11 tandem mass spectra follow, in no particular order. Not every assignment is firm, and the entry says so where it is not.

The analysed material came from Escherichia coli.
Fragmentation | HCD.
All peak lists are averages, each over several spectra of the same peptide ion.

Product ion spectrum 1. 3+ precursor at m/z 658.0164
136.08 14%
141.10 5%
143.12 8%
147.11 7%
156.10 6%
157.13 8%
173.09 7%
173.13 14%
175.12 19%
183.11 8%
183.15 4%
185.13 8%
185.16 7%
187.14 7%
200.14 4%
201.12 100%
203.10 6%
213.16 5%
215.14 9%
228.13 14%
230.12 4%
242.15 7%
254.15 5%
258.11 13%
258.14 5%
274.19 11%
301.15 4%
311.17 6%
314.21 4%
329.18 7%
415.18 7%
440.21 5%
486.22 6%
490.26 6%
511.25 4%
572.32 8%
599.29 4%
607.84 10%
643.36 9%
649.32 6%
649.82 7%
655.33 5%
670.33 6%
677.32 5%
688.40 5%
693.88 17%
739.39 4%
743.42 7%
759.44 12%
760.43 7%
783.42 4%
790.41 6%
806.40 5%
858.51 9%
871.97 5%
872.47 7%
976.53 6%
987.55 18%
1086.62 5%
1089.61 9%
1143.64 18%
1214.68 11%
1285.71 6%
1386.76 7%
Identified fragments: {"175.12": "y1", "274.19": "y2", "490.26": "y4", "760.43": "y6", "872.47": "y17++", "415.18": "b4", "486.22": "b5", "743.42": "y6-NH3", "201.12": "a2", "228.13": "AGV internal", "258.11": "ADA internal", "301.15": "TAAG internal"}
Leading candidate: DIADAVTAAGVEVAK[Propionamide]SEVR
Probability correct: 90%
Chemical formula: C83H142N24O31
Source protein: Large ribosomal subunit protein bL9 (rplI, P0A7R1)
Protein's organism: Escherichia coli
Residues whose order the peaks leave open: D1-I2, A3-D4, V6-V13, A14-K15, S16-E17

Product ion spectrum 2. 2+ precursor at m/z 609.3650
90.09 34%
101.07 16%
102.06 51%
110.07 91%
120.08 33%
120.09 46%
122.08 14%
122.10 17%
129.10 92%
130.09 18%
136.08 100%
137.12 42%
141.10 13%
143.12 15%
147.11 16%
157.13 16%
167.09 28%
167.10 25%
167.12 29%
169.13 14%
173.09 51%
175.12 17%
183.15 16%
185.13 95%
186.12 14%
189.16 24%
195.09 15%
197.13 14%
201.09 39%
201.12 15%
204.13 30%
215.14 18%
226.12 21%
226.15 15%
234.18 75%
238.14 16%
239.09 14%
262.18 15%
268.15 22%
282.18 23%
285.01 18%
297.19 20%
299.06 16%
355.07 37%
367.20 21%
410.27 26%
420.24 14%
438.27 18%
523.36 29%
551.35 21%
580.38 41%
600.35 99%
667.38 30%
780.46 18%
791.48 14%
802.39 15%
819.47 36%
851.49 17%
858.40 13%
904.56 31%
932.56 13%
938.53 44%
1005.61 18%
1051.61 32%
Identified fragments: {"185.13": "y1", "667.38": "y7", "780.46": "y8", "851.49": "y9", "938.53": "y10", "1051.61": "y11", "438.27": "b4", "551.35": "b5", "819.47": "b9", "932.56": "b10", "167.12": "y1-H2O", "410.27": "a4", "523.36": "a5", "791.48": "a9", "904.56": "a10", "600.35": "precursor-H2O++"}
Leading candidate: R[Label:13C(6)15N(4)]ISALGPGGLTR[Label:13C(6)15N(4)]
Probability correct: 99%
Chemical formula: C39[13C]12H92N10[15N]8O15
Source protein: DNA-directed RNA polymerase subunit beta (rpoB, P0A8V2)
Protein's organism: Escherichia coli
Residues whose order the peaks leave open: G6-G9

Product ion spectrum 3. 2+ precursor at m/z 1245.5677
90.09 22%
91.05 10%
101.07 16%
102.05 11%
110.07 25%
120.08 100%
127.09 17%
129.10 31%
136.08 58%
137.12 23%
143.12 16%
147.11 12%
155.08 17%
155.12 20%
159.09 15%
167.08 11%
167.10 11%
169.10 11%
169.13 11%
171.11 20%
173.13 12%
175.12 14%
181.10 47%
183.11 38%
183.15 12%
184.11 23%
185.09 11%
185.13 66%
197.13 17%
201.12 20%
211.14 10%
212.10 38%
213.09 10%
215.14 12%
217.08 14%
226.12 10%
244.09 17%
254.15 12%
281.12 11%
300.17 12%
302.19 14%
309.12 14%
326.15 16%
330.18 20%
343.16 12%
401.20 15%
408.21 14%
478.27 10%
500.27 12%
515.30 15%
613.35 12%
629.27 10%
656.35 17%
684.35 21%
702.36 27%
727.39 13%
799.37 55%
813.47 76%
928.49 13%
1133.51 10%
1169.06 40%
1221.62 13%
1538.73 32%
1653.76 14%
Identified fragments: {"171.11": "b2", "300.17": "b3-H2O", "143.12": "a2", "102.05": "imm. E", "120.08": "imm. F", "136.08": "imm. Y", "159.09": "imm. W"}
Leading candidate: VAFMPW[Carboxymethyl]NGYNFEDSILVSER[Carboxymethyl]
Probability correct: 60%
Next best: other (40%)

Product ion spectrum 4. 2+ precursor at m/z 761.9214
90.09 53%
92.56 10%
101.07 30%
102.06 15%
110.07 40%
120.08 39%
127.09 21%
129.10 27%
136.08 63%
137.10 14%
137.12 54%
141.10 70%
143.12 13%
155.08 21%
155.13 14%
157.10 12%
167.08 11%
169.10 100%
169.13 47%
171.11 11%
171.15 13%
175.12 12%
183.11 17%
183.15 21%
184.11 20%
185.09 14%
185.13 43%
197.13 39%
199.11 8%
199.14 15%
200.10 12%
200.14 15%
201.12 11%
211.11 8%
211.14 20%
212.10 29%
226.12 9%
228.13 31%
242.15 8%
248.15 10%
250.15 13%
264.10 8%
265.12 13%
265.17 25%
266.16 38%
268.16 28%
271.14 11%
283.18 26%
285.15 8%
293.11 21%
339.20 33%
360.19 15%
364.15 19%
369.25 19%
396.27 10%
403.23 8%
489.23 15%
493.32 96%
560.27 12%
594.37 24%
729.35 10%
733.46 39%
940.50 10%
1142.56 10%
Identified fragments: {"155.13": "y1", "283.18": "y2", "396.27": "y3", "493.32": "y4", "594.37": "y5", "169.10": "b2", "268.16": "b3", "560.27": "b5", "137.12": "y1-H2O", "265.17": "y2-H2O", "266.16": "y2-NH3", "250.15": "b3-H2O", "141.10": "a2", "271.14": "AAQ internal", "339.20": "PLQ internal", "360.19": "PVY internal", "364.15": "YEA internal", "489.23": "PVYE internal", "101.07": "imm. Q", "102.06": "imm. E", "136.08": "imm. Y"}
Leading candidate: APVYEAAQVTPLQK[Label:13C(6)15N(2)]
Probability correct: 99%
Chemical formula: C63[13C]6H111N15[15N]2O21
Source protein: L-threonine dehydratase biosynthetic IlvA (ilvA, P04968)
Protein's organism: Escherichia coli
Residues whose order the peaks leave open: A1-P2, Y4-E5, A6-V9

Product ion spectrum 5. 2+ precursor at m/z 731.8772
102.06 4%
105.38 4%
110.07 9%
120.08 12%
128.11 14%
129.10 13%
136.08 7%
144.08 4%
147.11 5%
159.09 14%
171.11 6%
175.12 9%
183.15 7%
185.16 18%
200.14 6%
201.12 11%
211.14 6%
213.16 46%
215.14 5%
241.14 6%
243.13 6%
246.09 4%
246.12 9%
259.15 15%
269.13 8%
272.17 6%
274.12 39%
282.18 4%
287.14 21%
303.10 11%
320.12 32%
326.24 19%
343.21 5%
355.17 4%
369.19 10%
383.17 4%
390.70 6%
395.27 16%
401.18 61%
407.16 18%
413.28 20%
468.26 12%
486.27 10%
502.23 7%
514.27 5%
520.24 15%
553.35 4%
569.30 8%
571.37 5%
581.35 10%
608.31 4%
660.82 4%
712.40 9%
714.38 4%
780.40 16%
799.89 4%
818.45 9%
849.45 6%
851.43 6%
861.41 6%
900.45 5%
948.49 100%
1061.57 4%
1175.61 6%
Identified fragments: {"175.12": "y1", "272.17": "y2", "343.21": "y3", "569.30": "y5", "390.70": "y7++", "851.43": "y8", "948.49": "y9", "1061.57": "y10", "1175.61": "y11", "780.40": "b7", "282.18": "LPA internal", "102.06": "imm. E"}
Leading candidate: LM[Carbamyl]NLPAPNPEAPR
Probability correct: 99%
Chemical formula: C63H103N19O19S
Source protein: Acetyl-coenzyme A carboxylase carboxyl transferase subunit beta (accD, P0A9Q5)
Protein's organism: Escherichia coli
Residues whose order the peaks leave open: L1-M2, P9-E10

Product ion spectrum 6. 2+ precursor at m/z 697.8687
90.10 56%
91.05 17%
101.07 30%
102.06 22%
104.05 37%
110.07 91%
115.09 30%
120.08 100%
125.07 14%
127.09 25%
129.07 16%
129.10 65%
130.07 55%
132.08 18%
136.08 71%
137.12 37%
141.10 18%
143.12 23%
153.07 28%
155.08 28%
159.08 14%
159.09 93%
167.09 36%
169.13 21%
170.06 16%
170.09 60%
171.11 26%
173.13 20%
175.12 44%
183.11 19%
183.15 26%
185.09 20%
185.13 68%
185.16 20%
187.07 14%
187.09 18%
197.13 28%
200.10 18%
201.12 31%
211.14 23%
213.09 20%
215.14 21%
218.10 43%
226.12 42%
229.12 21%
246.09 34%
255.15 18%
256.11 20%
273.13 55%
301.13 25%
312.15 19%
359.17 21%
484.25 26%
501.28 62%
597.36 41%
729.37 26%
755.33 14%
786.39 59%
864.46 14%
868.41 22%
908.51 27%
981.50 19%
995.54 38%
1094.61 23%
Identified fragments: {"185.13": "y1", "597.36": "y5", "908.51": "y8", "995.54": "y9", "1094.61": "y10", "301.13": "b2", "273.13": "a2", "102.06": "imm. E", "159.09": "imm. W"}
Leading candidate: NWVSPVDAIVER[Label:13C(6)15N(4)]
Probability correct: 90%
Chemical formula: C56[13C]6H97N13[15N]4O19
Source protein: Leucine--tRNA ligase (leuS, P07813)
Protein's organism: Escherichia coli
Residues whose order the peaks leave open: N1-W2, P5-D7, A8-E11

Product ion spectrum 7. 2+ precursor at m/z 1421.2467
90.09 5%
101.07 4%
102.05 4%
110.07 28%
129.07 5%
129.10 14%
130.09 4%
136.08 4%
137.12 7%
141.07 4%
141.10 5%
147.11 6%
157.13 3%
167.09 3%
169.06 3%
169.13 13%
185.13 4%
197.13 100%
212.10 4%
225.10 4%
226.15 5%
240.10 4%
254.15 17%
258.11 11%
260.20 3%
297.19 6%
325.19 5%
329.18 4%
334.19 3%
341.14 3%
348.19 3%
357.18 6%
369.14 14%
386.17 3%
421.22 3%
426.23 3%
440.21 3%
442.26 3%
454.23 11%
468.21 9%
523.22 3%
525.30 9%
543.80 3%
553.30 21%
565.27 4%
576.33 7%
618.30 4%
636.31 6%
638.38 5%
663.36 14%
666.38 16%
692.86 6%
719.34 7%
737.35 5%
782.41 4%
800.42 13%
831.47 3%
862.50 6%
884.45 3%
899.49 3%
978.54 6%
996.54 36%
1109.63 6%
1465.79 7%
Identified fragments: {"147.11": "y1", "260.20": "y2", "576.33": "y6", "663.36": "y7", "800.42": "y8", "899.49": "y9", "996.54": "y10", "1109.63": "y11", "1465.79": "y15", "129.10": "y1-H2O", "130.09": "y1-NH3", "782.41": "y8-H2O", "978.54": "y10-H2O", "101.07": "a1", "240.10": "GAE-H2O internal", "258.11": "GAE internal", "334.19": "PVH internal", "357.18": "GAEV internal", "421.22": "PVHS internal", "565.27": "PVHSGS internal", "102.05": "imm. E", "110.07": "imm. H"}
Leading candidate: QSPNVFRMRLM[Oxidation]GAEVIPVHSGSATLK
Probability correct: 55%
Next best: QSPNVFRM[Oxidation]RLMGAEVIPVHSGSATLK (35%)
Too few site-determining ions to place the modification firmly.
Source protein: Tryptophan synthase beta chain (trpB, P0A879)
Protein's organism: Escherichia coli

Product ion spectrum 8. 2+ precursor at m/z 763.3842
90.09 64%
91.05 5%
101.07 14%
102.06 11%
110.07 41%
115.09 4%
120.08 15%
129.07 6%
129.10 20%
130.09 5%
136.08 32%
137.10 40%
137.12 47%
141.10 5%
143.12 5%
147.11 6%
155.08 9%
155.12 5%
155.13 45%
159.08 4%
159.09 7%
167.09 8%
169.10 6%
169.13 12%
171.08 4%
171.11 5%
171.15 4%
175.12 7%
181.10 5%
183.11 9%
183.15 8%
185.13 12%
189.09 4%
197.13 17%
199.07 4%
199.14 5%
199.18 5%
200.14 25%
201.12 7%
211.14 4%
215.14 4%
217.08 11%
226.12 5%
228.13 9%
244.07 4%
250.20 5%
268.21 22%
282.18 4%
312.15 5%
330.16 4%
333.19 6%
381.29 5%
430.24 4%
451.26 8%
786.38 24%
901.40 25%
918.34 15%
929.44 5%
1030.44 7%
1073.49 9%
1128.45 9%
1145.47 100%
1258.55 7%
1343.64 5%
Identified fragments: {"155.13": "y1", "268.21": "y2", "381.29": "y3", "228.13": "b2", "451.26": "b4", "786.38": "b7", "901.40": "b8", "1030.44": "b9", "1145.47": "b10", "1258.55": "b11", "137.12": "y1-H2O", "250.20": "y2-H2O", "1128.45": "b10-NH3", "200.14": "a2", "102.06": "imm. E", "136.08": "imm. Y"}
Leading candidate: NLGR[Label:13C(6)15N(4)]GYDDEDILK[Label:13C(6)15N(2)]
Probability correct: 99%
Chemical formula: C52[13C]12H102N12[15N]6O24
Source protein: Outer membrane porin C (ompC, P06996)
Protein's organism: Escherichia coli
Residues whose order the peaks leave open: N1-L2, G3-R4, G5-D7

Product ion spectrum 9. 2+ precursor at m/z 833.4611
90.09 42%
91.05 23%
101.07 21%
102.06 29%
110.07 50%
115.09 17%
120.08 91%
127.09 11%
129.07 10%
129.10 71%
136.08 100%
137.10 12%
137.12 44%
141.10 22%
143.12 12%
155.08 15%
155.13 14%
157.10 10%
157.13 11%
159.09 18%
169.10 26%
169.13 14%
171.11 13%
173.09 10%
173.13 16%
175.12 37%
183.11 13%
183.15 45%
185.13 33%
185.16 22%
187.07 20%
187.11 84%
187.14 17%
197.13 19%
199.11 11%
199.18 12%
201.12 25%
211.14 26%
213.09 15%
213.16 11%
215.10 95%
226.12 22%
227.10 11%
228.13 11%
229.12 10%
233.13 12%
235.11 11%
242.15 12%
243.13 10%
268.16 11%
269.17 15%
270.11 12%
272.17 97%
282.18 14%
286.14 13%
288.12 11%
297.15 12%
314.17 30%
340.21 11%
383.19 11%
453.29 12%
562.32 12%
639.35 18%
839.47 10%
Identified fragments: {"155.13": "y1", "269.17": "y2", "340.21": "y3", "453.29": "y4", "639.35": "y6", "839.47": "y8", "215.10": "b2", "314.17": "b3", "137.12": "y1-H2O", "187.11": "a2", "102.06": "imm. E"}
Leading candidate: DVVIGETITVGELANK[Label:13C(6)15N(2)]
Probability correct: 99%
Chemical formula: C66[13C]6H124N16[15N]2O26
Source protein: Translation initiation factor IF-2 (infB, P0A705)
Protein's organism: Escherichia coli
Residues whose order the peaks leave open: D1-V2, I4-I8, T9-V10, G11-E12

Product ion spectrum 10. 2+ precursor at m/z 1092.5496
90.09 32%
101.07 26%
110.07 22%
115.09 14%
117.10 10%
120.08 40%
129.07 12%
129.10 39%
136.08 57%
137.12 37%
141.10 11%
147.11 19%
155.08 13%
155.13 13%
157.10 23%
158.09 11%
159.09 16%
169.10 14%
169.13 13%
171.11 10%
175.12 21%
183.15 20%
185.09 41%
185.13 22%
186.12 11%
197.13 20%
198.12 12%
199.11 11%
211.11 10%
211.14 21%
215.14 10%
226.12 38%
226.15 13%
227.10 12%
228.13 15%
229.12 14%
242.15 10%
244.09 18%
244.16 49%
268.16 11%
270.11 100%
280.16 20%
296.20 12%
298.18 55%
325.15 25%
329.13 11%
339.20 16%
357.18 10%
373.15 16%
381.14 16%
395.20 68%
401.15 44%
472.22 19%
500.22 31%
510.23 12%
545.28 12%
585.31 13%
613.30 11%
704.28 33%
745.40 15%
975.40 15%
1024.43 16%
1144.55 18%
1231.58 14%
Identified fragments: {"155.13": "y1", "545.28": "y4", "745.40": "y6", "1144.55": "y10", "1231.58": "y11", "228.13": "b2", "137.12": "y1-H2O", "211.11": "b2-NH3", "101.07": "imm. Q", "120.08": "imm. F"}
Leading candidate: VQPGDMVLLSPAC[Carbamidomethyl]ASLDQFK[Label:13C(6)15N(2)]
Probability correct: 90%
Chemical formula: C89[13C]6H154N22[15N]2O30S2
Source protein: UDP-N-acetylmuramoylalanine--D-glutamate ligase (murD, P14900)
Protein's organism: Escherichia coli
Residues whose order the peaks leave open: V1-Q2, P3-L9, P11-A14, S15-L16, D17-F19

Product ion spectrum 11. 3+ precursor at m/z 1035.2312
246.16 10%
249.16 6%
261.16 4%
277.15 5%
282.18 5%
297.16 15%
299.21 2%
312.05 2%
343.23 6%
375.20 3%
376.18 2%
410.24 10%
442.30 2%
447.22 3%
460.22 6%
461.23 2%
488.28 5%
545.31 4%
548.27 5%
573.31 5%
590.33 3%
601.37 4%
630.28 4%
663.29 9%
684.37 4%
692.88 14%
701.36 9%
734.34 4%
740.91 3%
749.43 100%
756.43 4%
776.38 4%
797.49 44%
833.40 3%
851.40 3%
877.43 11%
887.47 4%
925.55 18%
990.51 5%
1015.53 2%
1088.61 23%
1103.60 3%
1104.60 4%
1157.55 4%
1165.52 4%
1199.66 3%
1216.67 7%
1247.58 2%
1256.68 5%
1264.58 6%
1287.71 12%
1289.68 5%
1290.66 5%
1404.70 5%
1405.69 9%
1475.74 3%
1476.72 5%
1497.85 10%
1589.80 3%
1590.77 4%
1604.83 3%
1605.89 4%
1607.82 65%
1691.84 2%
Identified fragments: {"246.16": "y2", "375.20": "y3", "488.28": "y4", "797.49": "y7", "925.55": "y8", "1088.61": "y9", "1216.67": "y10", "1287.71": "y11", "692.88": "y12++", "1497.85": "y13", "749.43": "y13++", "282.18": "b3", "684.37": "y12-NH3++", "740.91": "y13-NH3++", "1103.60": "y18-NH3++", "297.16": "PAQ internal", "410.24": "LPAQ internal", "460.22": "PAQY internal"}
Leading candidate: IAPKDVAADWAM[Oxidation]ER[Dimethyl:2H(6)13C(2)]LPAQYQPVILEAR
Probability correct: 80%
Next best: IAPKDVAADW[Oxidation]AMER[Dimethyl:2H(6)13C(2)]LPAQYQPVILEAR (10%)
Too few site-determining ions to place the modification firmly.